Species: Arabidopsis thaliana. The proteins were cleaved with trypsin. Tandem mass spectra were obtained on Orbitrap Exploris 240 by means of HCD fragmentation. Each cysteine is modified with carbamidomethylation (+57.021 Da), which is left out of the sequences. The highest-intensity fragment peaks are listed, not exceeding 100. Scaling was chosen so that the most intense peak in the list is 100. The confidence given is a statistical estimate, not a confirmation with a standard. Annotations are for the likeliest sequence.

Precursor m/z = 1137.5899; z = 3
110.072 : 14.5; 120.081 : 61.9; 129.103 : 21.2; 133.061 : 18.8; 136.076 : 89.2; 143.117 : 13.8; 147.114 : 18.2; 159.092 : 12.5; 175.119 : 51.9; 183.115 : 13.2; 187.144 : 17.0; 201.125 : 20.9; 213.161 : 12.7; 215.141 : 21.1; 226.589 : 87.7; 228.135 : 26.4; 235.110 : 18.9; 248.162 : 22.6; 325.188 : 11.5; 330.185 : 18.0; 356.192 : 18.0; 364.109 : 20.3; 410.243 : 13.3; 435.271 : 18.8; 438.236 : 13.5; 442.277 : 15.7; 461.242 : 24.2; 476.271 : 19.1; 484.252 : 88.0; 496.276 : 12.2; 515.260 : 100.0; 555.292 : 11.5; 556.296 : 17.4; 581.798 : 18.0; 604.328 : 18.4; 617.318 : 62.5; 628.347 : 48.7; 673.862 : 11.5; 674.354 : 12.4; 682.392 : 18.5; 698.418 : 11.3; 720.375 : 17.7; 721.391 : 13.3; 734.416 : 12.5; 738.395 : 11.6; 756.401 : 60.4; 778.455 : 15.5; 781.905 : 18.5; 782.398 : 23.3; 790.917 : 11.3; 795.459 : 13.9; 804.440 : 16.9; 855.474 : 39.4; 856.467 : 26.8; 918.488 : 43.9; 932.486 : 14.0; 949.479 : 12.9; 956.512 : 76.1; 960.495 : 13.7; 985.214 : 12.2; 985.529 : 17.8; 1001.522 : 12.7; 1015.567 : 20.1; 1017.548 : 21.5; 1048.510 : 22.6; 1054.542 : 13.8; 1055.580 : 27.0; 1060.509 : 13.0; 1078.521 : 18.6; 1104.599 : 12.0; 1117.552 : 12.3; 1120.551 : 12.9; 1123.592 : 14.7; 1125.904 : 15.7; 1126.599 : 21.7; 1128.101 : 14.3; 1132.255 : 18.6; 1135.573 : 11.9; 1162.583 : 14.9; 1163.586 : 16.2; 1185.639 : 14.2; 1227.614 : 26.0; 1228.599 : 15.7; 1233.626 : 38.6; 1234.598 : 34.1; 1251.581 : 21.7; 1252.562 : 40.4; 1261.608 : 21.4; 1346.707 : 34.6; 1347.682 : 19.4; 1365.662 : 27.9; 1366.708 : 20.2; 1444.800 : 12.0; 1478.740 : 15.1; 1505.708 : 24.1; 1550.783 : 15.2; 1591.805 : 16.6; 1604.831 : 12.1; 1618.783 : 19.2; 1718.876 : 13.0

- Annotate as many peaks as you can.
  110.072 → immonium H
120.081 → immonium F
129.103 → y1-H2O
143.117 → a2
147.114 → y1
248.162 → y2
476.271 → y4
581.798 → b11 2+
604.328 → y5
617.318 → b12 2+
673.862 → b13 2+
734.416 → b7
738.395 → b14-H2O 2+
781.905 → b15-H2O 2+
782.398 → b15-NH3 2+
790.917 → b15 2+
804.440 → y7
918.488 → y8
960.495 → b9-NH3
1017.548 → y9
1162.583 → b11
1163.586 → b11 isotope
1233.626 → b12
1261.608 → y11
1346.707 → b13
1347.682 → b25 2+
1505.708 → y13
1618.783 → y14

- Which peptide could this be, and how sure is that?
  LGLAEHIQDANAIFSLVLDEEDVNSIQEVTK, 99%